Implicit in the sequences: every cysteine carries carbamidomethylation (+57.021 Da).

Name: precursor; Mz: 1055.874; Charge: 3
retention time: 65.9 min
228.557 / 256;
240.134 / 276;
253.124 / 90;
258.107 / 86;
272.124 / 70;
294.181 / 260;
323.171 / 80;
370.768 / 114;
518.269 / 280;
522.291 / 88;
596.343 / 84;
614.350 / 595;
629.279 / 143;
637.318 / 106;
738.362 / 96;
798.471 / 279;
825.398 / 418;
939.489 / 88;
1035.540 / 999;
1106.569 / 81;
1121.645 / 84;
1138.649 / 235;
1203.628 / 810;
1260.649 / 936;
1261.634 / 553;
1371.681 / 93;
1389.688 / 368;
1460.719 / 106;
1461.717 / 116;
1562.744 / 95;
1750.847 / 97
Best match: AIKVGDTLPAATFMTSTAEGPAPISTDDIFK
Estimated confidence: probable, 90%
Other possibilities: n/a
Modified residues: none
Calculated monoisotopic mass: 3164.5951 Da
Explained intensity: 74%
Taxon: Caulobacter vibrioides
Measured neutral mass: 3164.600 Da
Residues the ladder does not order: A1-L8, P9-T12, F13-T17, P23-I24, D28-I29, F30-K31
Fragment annotation: 294.181 = y2; 522.291 = y4; 637.318 = y5; 738.362 = y6; 825.398 = y7; 1035.540 = y9; 518.269 = y9^2; 1106.569 = y10; 1203.628 = y11; 1260.649 = y12; 1389.688 = y13; 1460.719 = y14; 798.471 = b8; 1138.649 = b12; 1371.681 = y13-18; 240.134 = int. PAA; 258.107 = int. AEG; 272.124 = int. VGD; 323.171 = int. GPAP; 629.279 = int. PISTDD; 1461.717 = y14+i

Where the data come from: In terms of species, the sample is from Caulobacter vibrioides. Protein cleavage by trypsin. The spectra come from Q Exactive Plus, and fragmentation was by HCD.